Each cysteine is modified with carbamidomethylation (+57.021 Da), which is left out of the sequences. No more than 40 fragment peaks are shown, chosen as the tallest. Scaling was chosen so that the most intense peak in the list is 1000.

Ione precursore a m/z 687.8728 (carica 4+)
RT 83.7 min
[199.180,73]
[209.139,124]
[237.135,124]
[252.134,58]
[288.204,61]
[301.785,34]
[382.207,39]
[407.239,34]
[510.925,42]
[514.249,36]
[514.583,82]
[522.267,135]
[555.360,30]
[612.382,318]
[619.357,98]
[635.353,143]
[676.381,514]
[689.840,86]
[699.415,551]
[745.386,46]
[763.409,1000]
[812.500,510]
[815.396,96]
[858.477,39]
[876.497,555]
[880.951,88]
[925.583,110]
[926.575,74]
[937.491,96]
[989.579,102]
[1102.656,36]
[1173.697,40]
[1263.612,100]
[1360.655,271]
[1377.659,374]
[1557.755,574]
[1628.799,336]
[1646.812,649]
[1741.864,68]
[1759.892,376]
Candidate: HVGLDIQGKDEANPTALLLSGAM(+15.99)LLR
P(correct): 0.99
Chemical formula: C119H202N34O38S
Precursor error: -0.7 ppm
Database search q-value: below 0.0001
Protein: Isocitrate dehydrogenase [NAD] subunit 1, mitochondrial (SMACR_01458, A0A8S8ZN47)
Position in protein: 310-335
Protein's organism: Sordaria macrospora
Neutral mass: 2747.462 Da
Assigned peaks:
209.14  a2
237.14  b2
288.20  y2
382.21  b7++
407.24  b4
522.27  b5
555.36  y5-CH4SO
612.38  y6-CH4SO
619.36  y5
635.35  b6
676.38  y6
699.42  y7-CH4SO
745.39  b7-H2O
763.41  b7
812.50  y8-CH4SO
815.40  b16-NH3++
858.48  y8-H2O
876.50  y8
925.58  y9-CH4SO
989.58  y9
1102.66  y10
1173.70  y11
1263.61  b12
1360.66  b13-NH3
1377.66  b13
1557.76  b15-H2O
1628.80  b16-H2O
1646.81  b16
1741.86  b17-H2O
1759.89  b17

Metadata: In terms of species, the sample is from Sordaria macrospora. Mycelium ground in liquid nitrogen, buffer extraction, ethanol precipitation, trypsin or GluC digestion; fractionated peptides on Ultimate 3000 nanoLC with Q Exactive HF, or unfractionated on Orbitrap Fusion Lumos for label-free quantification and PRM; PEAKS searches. Experimental condition: strain: R19027 (wild type); genotype: wild type; genome: PRJNA391581; material: mycelium; time: 7 days; medium: BMM liquid medium; method: trypsin digestion, pH 8. Digestion of the proteins employed trypsin.